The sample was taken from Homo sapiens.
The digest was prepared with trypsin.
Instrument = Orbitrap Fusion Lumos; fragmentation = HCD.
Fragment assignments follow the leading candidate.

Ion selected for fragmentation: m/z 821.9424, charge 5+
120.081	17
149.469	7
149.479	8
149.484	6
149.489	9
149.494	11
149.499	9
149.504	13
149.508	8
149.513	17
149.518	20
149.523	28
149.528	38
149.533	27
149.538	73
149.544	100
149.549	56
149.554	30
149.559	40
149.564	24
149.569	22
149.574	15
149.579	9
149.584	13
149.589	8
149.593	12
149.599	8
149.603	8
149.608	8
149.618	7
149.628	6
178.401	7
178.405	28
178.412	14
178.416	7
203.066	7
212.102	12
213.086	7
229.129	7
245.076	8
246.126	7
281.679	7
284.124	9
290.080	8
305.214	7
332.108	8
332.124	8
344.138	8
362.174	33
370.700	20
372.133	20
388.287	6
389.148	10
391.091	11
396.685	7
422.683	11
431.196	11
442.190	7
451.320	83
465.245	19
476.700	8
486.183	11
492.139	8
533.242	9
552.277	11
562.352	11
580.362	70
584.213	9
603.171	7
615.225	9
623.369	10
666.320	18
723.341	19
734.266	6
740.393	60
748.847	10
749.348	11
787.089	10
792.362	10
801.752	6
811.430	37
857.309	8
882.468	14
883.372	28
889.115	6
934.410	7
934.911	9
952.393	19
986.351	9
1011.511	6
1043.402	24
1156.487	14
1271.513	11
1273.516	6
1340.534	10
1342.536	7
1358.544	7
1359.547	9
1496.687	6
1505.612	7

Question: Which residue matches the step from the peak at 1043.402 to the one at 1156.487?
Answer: For a gap of 113.085, the match is leucine or isoleucine (L/I), with residue mass 113.084.

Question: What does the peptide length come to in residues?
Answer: 30 amino acid residues.

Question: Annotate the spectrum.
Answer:
| m/z | ion |
|---|---|
| 120.081 | imm F |
| 281.679 | y2-H2O++ |
| 284.124 | int PDA |
| 305.214 | whole tag |
| 332.108 | int DDT |
| 370.700 | y3++ |
| 372.133 | int PNC[Carbamidomethyl] |
| 389.148 | int C[Carbamidomethyl]ID |
| 391.091 | int C[Carbamidomethyl]DD |
| 451.320 | y1 |
| 465.245 | b1 |
| 486.183 | int PDASD |
| 492.139 | int C[Carbamidomethyl]DDT |
| 552.277 | b2 |
| 562.352 | y2-H2O |
| 580.362 | y2 |
| 584.213 | int PNC[Carbamidomethyl]PD |
| 615.225 | int PDASDE |
| 666.320 | b3 |
| 723.341 | b4 |
| 740.393 | y3 |
| 748.847 | y11++ |
| 749.348 | y11++ 13C |
| 811.430 | y4 |
| 882.468 | y5 |
| 883.372 | b5 |
| 934.410 | y14++ |
| 934.911 | y14++ 13C |
| 1011.511 | y6 |
| 1043.402 | b6 |
| 1156.487 | b7 |
| 1271.513 | b8 |
| 1340.534 | b9-H2O |
| 1358.544 | b9 |
| 1359.547 | b9 13C |
| 1496.687 | y11 |
| 1505.612 | b10 |

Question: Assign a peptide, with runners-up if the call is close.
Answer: [TMTpro]-C[Carbamidomethyl]SNGC[Carbamidomethyl]C[Carbamidomethyl]IDSFLEC[Carbamidomethyl]DDTPNC[Carbamidomethyl]PDASDEAAC[Carbamidomethyl]EK[TMTpro]
Match probability: 99%
Competing matches: none close

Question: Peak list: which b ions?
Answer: b1, b2, b3, b4, b5, b6, b7, b8, b9 and b10.

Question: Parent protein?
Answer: Kunitz-type protease inhibitor 1 (SPINT1, O43278), residues 342 to 371.

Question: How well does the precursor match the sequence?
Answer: m/z calculated: 821.9414. Resulting error: +1.2 ppm.

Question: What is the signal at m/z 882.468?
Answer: m/z 882.468 is due to y5, that is, the last 5 residues (AACEK), charge 1+.